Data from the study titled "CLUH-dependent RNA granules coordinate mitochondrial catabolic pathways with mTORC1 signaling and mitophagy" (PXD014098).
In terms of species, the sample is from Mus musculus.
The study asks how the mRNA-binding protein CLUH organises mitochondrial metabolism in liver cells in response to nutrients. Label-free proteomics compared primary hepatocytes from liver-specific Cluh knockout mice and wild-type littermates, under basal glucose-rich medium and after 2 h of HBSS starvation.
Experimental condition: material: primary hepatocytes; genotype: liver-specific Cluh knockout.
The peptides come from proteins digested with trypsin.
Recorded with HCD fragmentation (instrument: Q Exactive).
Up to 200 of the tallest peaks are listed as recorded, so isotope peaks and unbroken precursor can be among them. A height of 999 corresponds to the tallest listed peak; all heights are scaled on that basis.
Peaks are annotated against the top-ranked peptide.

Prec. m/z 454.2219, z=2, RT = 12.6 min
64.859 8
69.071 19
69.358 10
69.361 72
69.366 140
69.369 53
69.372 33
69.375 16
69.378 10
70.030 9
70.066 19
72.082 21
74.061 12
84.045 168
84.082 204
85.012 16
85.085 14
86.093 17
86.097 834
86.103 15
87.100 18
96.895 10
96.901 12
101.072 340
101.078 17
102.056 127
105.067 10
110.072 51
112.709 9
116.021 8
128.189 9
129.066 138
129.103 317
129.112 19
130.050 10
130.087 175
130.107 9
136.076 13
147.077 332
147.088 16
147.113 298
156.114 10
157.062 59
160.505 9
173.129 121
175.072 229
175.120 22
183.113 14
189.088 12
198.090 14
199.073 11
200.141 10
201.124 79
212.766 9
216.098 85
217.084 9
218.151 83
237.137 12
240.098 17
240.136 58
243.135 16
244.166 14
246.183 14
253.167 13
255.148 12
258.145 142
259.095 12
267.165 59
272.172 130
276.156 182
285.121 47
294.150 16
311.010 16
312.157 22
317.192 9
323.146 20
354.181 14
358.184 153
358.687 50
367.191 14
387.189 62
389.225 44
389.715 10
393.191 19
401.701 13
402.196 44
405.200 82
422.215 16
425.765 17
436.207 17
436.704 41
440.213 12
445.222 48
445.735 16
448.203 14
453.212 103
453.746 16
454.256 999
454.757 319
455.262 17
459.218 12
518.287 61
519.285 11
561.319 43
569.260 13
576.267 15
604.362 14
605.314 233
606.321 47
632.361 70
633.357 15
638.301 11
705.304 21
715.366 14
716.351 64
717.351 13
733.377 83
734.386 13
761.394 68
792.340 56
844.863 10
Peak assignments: 147.113 y1, 276.156 y2, 405.200 y3, 518.287 y4, 605.314 y5, 733.377 y6, 367.191 y6++, 175.072 b2, 129.103 y1-H2O, 130.087 y1-NH3, 258.145 y2-H2O, 387.189 y3-H2O, 715.366 y6-H2O, 716.351 y6-NH3, 358.184 y6-H2O++, 401.701 y7-H2O++, 402.196 y7-NH3++, 157.062 b2-H2O, 285.121 b3-H2O, 147.077 a2, 445.222 prec-H2O++, 173.129 SL-CO internal, 183.113 SL-H2O internal, 198.090 SQ-H2O internal, 201.124 SL internal, 216.098 SQ internal, 243.135 LE internal, 259.095 EE internal, 84.045 Imm-E-H2O, 84.082 Imm-K-NH3, 86.097 Imm-L/I, 101.072 Imm-Q, 102.056 Imm-E, 85.085 Imm-K-NH3 M+1, 87.100 Imm-L/I M+1, 358.687 y6-H2O++ M+1, 606.321 y5 M+1, 717.351 y6-NH3 M+1, 734.386 y6 M+1
Peptide: SSQSLEEK
Confidence: confident, 99%
Mods: none
Molecular formula: C36H62N10O17
Error: -0.2 ppm
Bond coverage: 6 of 7
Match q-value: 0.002
Protein match: Apoptotic chromatin condensation inducer in the nucleus (Acin1, Q9JIX8)
Order not shown by the fragments: none